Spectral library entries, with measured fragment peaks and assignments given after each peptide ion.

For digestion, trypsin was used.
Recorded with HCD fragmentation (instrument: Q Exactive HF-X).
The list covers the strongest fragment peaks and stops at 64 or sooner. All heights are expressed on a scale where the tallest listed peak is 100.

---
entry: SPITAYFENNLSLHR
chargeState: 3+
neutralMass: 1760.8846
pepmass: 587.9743
mz: [101.073, 104.054, 113.072, 120.082, 129.104, 130.088, 136.077, 143.120, 147.115, 157.099, 175.121, 183.151, 185.094, 185.167, 199.183, 201.072, 201.126, 216.101, 218.099, 229.067, 237.126, 246.094, 257.164, 258.147, 265.121, 267.153, 272.128, 275.175, 276.138, 285.160, 286.142, 293.117, 312.181, 329.132, 347.142, 357.217, 394.165, 399.228, 422.245, 425.269, 465.184, 512.300, 513.271, 535.331, 565.298, 570.269, 579.290, 625.384, 646.831, 647.339, 664.375, 702.344, 732.874, 739.429, 815.428, 827.439, 853.472, 928.489, 982.518, 1025.515, 1042.530, 1043.536, 1092.538, 1129.591]
RelativeIntensity: [7, 100, 9, 47, 25, 13, 37, 10, 23, 31, 19, 10, 23, 7, 10, 28, 7, 12, 8, 21, 9, 54, 13, 26, 7, 8, 27, 19, 13, 8, 10, 7, 12, 9, 16, 9, 11, 11, 45, 10, 7, 42, 11, 26, 8, 7, 7, 13, 8, 8, 32, 24, 8, 9, 14, 28, 14, 34, 13, 12, 17, 20, 10, 10]
label: [null, null, null, "Imm-F", null, null, "Imm-Y", null, null, "a2", "y1", null, "b2", null, null, null, null, null, null, null, null, null, null, null, null, null, null, null, null, null, null, null, "y2", null, null, null, null, "b4", null, "y3", null, "y4", null, null, "y9^2+", null, null, "y5", "y10^2+", null, null, null, "y12^2+", "y6", null, null, "y7", null, "y8", null, null, null, null, "y9"]
Estimated confidence: 99%